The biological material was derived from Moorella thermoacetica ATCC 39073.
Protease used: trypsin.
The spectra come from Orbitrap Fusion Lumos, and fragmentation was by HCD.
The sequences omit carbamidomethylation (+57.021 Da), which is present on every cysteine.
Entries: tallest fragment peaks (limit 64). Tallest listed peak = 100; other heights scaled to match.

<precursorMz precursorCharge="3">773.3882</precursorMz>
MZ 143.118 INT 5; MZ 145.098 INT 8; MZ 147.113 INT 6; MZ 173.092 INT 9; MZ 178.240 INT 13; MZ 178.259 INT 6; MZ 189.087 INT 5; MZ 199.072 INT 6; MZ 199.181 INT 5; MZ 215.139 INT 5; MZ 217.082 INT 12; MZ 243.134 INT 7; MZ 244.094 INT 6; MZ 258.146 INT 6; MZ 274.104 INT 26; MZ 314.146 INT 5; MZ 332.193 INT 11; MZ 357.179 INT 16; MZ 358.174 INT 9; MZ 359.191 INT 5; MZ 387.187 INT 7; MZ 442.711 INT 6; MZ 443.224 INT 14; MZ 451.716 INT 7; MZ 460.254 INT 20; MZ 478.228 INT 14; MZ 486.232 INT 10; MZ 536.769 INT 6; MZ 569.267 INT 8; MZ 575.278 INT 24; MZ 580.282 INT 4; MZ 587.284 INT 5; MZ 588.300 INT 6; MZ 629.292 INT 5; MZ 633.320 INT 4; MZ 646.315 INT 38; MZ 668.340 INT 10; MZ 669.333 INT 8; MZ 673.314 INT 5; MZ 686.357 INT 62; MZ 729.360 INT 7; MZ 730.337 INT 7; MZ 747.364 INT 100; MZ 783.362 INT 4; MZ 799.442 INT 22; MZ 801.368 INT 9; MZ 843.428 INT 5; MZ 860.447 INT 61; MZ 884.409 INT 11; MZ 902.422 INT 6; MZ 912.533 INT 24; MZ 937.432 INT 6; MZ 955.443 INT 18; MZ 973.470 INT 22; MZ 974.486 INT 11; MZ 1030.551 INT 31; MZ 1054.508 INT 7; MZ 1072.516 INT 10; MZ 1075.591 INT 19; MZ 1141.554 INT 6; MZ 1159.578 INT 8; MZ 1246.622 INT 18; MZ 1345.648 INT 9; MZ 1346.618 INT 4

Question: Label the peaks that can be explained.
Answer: 747.36 [y_7]; 686.36 [b_7]; 860.45 [y_8]; 646.32 [y_6]; 1030.55 [y_10]; 274.10 [internal SEG]; 575.28 [y_5]; 973.47 [b_10]; 460.25 [y_4]; 1246.62 [y_12]; 955.44 [b_10-H2O]; 443.22 [y_4-NH3]; 217.08 [internal DT]; 332.19 [y_3]; 884.41 [b_9-H2O]; 668.34 [b_7-H2O]; 1072.52 [b_11]; 486.23 [b_5]; 801.37 [b_8]; 173.09 [b_2]; 358.17 [b_4]; 1345.65 [b_14]; 669.33 [b_7-NH3]; 569.27 [b_6-H2O]; 1159.58 [b_12]; 145.10 [a_2]; 730.34 [y_7-NH3]; 387.19 [internal VDTA]; 1054.51 [b_11-H2O]; 729.36 [y_7-H2O]; 1141.55 [b_12-H2O]; 244.09 [internal DQ]; 902.42 [b_9]; 199.07 [internal DT-H2O]; 147.11 [y_1]; 258.15 [y_2-NH3]; 189.09 [internal DT-CO]; 314.15 [internal GQQ]; 215.14 [internal IT]; 629.29 [y_6-NH3]; 359.19 [internal TAVS]; 587.28 [b_6]; 843.43 [y_8-NH3]; 783.36 [b_8-H2O]

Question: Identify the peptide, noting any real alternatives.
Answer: TAGQQTVDTAVSEGLITADQGQK (prob. 99%)
Likely co-fragmented peptide: LENLYLLPANQTR, 2+, precursor 772.93. Ions: 243.13 [b_2]; 357.18 [b_3]; 799.44 [y_7]; 912.53 [y_8]; 1075.59 [y_9]